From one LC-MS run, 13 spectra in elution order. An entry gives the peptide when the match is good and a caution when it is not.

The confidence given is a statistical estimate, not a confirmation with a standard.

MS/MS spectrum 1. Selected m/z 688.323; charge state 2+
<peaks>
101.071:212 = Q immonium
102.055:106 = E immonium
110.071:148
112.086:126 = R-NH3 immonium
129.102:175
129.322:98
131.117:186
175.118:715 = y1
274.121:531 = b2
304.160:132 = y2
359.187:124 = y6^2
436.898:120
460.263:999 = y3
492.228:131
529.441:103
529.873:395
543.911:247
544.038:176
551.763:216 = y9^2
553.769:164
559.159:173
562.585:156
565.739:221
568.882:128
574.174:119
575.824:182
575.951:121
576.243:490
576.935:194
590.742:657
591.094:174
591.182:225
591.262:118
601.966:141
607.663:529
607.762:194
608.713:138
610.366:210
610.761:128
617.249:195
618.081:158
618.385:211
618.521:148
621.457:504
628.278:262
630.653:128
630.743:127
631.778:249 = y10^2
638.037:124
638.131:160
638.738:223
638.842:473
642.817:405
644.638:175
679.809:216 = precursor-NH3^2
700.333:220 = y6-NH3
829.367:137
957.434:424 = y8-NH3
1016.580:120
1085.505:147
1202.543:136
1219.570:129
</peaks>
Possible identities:
#1 LC[Carbamidomethyl]QQEAADRER: very strong
Theoretical neutral mass: 1374.6310 Da
Residues the ladder does not order: Q3-E5, A6-D8

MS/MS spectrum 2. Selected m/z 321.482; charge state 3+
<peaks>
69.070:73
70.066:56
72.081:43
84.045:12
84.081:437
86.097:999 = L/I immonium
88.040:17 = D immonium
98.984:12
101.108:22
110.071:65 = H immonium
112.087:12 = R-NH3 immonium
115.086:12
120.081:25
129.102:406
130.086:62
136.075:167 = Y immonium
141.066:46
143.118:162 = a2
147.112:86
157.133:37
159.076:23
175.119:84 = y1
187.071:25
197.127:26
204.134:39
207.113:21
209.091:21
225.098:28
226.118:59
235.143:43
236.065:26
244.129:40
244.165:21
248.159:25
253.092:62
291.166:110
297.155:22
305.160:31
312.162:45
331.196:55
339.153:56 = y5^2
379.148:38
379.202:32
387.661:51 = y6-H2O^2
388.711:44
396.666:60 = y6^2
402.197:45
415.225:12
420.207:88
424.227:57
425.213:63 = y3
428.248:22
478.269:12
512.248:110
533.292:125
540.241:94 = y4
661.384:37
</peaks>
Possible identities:
#1 GLDHDYSR: very strong
Theoretical neutral mass: 961.4254 Da
Residues the ladder does not order: G1-L2, Y6-S7
Probable co-eluting peptide: IADKIESGK (3+), giving y1 147.11, y2 204.13, y3 291.17, y4 420.21, b4 428.25, y5 533.29, y6 661.38

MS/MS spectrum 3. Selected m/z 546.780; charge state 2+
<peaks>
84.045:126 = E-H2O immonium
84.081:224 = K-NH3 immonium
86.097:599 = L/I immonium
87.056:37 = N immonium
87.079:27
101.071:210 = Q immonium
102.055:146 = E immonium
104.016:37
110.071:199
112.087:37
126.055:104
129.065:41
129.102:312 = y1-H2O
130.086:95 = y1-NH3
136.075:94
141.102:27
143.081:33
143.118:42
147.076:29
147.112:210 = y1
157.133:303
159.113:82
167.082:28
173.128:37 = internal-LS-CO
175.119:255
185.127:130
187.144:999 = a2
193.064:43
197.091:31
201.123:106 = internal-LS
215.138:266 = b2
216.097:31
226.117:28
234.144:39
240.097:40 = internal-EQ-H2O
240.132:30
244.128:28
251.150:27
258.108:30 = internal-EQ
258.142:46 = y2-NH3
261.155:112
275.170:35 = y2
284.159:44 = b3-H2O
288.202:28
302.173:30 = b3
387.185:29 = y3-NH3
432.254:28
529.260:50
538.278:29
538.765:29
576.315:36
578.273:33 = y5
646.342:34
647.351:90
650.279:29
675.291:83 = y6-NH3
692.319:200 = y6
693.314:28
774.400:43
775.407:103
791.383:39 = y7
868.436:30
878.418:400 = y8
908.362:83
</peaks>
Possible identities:
#1 TLSVNSSEQK: very strong
Theoretical neutral mass: 1091.5459 Da
Residues the ladder does not order: T1-L2, S6-E8

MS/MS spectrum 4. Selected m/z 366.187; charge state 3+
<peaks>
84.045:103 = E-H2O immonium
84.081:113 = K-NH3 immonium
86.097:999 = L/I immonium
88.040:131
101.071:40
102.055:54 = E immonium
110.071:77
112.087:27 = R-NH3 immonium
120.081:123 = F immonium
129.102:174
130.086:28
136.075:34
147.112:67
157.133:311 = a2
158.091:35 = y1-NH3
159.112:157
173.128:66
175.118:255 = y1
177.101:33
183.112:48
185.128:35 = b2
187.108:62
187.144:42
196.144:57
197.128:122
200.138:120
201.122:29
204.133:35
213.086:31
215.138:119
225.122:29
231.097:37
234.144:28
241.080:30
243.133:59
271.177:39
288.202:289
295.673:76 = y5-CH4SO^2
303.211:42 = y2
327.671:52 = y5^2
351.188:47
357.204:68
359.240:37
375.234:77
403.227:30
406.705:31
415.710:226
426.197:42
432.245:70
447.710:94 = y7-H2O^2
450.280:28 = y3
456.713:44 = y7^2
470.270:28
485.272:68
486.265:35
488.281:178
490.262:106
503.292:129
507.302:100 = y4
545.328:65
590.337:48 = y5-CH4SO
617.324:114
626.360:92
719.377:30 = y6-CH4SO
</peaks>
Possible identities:
#1 AIEEM[Oxidation]GFKR: very strong
Theoretical neutral mass: 1095.5383 Da
Residues the ladder does not order: A1-I2

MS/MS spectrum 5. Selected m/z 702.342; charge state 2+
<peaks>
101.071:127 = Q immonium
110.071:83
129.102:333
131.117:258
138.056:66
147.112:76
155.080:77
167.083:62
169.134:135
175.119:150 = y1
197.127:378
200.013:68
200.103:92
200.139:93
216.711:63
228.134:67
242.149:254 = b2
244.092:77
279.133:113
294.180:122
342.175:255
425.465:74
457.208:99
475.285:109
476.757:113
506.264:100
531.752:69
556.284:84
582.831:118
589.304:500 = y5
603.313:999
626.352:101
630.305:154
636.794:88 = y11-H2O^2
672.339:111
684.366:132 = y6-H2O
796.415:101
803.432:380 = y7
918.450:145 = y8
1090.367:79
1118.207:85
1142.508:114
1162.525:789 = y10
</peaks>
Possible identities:
#1 IQDEDTIGTQQR: strong
Theoretical neutral mass: 1402.6688 Da
Residues the ladder does not order: I1-Q2, D3-E4, T6-I7, G8-Q11

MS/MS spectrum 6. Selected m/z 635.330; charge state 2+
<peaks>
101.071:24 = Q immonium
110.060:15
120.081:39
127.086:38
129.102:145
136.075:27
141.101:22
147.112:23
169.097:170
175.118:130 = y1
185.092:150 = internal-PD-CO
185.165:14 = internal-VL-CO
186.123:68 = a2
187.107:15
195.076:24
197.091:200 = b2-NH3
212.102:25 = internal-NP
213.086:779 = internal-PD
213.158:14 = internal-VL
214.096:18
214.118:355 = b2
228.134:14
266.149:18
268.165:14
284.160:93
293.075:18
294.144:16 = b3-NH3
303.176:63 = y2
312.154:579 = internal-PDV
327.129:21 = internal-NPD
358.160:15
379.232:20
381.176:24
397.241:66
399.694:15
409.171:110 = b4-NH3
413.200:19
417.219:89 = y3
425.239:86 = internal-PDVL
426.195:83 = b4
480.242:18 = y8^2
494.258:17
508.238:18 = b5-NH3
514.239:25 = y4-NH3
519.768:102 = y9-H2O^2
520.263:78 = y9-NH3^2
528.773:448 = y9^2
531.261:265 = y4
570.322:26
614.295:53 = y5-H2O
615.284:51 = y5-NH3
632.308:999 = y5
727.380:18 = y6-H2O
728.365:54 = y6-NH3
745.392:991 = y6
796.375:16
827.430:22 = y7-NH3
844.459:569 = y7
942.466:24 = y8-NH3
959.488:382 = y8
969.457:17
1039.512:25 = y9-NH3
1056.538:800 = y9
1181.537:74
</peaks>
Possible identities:
#1 VNPDVLTNNQR: very strong
Theoretical neutral mass: 1268.6473 Da
Residues the ladder does not order: V1-N2

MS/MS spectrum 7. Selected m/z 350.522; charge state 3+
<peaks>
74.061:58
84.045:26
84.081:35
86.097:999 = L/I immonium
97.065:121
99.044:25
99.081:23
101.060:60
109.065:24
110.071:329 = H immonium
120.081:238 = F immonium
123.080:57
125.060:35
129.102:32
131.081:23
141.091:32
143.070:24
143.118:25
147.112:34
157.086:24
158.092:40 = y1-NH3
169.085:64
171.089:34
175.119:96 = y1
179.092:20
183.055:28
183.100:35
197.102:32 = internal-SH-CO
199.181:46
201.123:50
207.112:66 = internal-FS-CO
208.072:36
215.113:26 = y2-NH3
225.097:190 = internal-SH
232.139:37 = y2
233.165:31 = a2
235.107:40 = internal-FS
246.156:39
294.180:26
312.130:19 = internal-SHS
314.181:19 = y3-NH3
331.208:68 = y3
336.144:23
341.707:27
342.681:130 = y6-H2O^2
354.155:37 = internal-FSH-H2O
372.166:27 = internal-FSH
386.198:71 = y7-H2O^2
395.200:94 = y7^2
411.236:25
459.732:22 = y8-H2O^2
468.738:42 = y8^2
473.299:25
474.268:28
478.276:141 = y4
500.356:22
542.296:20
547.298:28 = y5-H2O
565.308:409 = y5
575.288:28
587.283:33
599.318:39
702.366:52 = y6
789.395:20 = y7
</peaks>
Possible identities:
#1 IFSHSFVGR: very strong
Theoretical neutral mass: 1048.5454 Da
Residues the ladder does not order: none

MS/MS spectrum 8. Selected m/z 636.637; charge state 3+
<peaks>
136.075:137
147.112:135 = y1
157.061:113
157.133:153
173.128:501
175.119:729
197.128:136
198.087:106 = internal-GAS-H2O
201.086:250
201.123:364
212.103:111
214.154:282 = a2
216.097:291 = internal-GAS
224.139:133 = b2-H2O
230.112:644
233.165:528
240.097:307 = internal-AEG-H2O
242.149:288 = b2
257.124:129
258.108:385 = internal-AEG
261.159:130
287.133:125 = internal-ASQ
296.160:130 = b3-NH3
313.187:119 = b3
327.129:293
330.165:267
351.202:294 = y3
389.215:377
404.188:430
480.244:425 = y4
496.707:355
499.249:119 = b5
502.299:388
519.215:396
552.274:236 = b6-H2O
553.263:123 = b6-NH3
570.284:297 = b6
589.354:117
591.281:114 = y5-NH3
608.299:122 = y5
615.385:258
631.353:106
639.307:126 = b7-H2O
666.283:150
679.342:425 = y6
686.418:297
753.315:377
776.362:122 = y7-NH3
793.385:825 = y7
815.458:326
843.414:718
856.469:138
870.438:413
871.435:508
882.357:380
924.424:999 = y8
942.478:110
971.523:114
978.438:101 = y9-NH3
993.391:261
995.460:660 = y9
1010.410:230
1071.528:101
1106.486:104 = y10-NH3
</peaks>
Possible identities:
#1 QLAEGASQQAMNAQEGFK: very strong
Theoretical neutral mass: 1906.8843 Da
Residues the ladder does not order: Q1-L2, E4-G5, S7-Q9, G16-F17

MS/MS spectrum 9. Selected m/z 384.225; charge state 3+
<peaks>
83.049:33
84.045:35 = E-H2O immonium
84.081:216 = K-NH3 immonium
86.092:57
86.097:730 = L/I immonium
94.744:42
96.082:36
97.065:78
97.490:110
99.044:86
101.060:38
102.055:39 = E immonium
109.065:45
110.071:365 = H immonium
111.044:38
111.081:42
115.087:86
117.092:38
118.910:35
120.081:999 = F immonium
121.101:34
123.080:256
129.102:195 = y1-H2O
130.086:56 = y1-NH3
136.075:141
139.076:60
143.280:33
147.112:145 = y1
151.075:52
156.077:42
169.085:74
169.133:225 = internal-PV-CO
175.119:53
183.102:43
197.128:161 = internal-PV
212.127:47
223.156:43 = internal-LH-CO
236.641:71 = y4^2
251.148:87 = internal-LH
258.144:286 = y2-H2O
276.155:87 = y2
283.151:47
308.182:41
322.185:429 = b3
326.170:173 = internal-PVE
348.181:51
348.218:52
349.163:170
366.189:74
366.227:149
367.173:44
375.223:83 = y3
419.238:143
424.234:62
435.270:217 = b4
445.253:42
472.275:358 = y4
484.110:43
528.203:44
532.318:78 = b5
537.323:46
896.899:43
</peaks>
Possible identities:
#1 ALHIPFPVEK: very strong
Theoretical neutral mass: 1149.6546 Da
Residues the ladder does not order: A1-H3

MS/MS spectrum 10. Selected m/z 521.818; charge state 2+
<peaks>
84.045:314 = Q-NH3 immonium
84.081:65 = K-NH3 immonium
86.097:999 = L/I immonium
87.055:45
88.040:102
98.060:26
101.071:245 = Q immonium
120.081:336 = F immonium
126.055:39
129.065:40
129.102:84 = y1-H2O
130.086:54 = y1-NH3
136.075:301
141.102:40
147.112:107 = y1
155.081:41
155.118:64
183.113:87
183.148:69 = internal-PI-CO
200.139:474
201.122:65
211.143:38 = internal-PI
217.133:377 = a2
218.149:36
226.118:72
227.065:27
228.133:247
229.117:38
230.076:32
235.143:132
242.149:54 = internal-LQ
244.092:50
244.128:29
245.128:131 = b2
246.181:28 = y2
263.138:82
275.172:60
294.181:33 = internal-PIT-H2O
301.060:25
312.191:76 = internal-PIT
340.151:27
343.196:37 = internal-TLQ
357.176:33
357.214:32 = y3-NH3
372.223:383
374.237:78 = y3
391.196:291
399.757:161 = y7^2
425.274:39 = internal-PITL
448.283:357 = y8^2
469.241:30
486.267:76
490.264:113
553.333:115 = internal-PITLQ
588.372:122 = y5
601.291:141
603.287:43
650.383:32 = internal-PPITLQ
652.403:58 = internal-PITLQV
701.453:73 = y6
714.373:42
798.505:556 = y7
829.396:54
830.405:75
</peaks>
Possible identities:
#1 FPPITLQVK: very strong
Theoretical neutral mass: 1041.6223 Da
Residues the ladder does not order: T5-L6
Probable co-eluting peptide: NIYVLQDLDNPGAK (3+), giving y2 218.15, b2 228.13, y3 275.17, y4 372.22, b3 391.20, y5 486.27, b4 490.26, y6 601.29, y7 714.37

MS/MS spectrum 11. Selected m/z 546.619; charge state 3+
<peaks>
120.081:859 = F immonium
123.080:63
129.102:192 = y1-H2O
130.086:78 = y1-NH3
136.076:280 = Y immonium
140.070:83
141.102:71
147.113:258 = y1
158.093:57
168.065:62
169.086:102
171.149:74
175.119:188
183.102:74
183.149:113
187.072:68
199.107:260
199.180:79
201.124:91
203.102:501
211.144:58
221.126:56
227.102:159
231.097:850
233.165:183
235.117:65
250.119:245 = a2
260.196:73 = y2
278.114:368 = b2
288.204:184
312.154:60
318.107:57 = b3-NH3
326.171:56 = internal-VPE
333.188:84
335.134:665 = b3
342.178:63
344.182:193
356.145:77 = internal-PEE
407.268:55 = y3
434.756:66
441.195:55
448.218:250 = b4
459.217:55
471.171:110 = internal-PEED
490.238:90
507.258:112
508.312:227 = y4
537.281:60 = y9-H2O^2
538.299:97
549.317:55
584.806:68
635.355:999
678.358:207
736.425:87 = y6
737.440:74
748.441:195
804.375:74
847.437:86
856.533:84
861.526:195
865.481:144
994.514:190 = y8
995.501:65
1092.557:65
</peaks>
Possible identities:
#1 NYGLVPEEDITFIK: very strong
Theoretical neutral mass: 1636.8348 Da
Residues the ladder does not order: N1-Y2, V5-P6, D9-I10

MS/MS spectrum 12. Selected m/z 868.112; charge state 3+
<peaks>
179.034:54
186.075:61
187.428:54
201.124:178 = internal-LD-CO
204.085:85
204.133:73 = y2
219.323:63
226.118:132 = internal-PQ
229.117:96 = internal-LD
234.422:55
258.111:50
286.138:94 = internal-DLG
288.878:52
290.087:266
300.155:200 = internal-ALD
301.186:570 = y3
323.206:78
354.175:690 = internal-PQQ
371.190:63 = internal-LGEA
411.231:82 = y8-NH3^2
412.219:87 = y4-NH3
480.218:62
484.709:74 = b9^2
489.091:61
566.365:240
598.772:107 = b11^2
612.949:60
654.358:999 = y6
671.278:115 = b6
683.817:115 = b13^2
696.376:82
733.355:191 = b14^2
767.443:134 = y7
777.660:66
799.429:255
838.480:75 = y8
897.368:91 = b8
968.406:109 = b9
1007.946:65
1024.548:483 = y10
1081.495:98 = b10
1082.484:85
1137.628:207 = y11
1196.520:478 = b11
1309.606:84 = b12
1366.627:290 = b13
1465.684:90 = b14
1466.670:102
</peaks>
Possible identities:
#1 [Gln->pyro-Glu]-QNGMKEPEALDLGVLGEALPQQPGK: very strong
Theoretical neutral mass: 2601.3109 Da
Residues the ladder does not order: Q1-E6, P7-E8, G16-E17, P20-Q22, G24-K25

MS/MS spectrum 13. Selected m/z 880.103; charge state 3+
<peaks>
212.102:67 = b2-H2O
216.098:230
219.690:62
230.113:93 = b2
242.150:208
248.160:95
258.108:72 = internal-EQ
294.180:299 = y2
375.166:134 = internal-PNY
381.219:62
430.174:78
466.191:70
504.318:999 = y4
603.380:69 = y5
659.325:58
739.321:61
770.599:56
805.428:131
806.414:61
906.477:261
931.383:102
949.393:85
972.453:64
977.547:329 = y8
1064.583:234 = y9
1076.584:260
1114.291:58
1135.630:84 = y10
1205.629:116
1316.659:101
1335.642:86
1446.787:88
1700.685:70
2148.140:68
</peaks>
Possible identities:
#1 QTIM[Oxidation]ETLEQGPMQASPNYVPIFK: weak
#2 QTIMETLEQGPM[Oxidation]QASPNYVPIFK: weak
Too few site-determining ions to place the modification firmly.
Probable co-eluting peptide: SQVM[Oxidation]DEATALQLQEGLTSIEEVTK (3+), giving b2 216.10, y2 248.16, y7 805.43, y8 906.48, b9 949.39, y10 1076.58, y11 1205.63

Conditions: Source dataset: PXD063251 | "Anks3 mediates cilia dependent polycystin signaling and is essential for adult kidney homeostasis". The biological source of the sample is Mus musculus. The sample: strain: Pkd1 flox/flox; Pax8rtTA; TetOCre; material: primary kidney cell culture; extract: anti-Anks3 immunoprecipitate, 75 kDa gel band. Cleaved with trypsin. Instrument = Q Exactive Plus.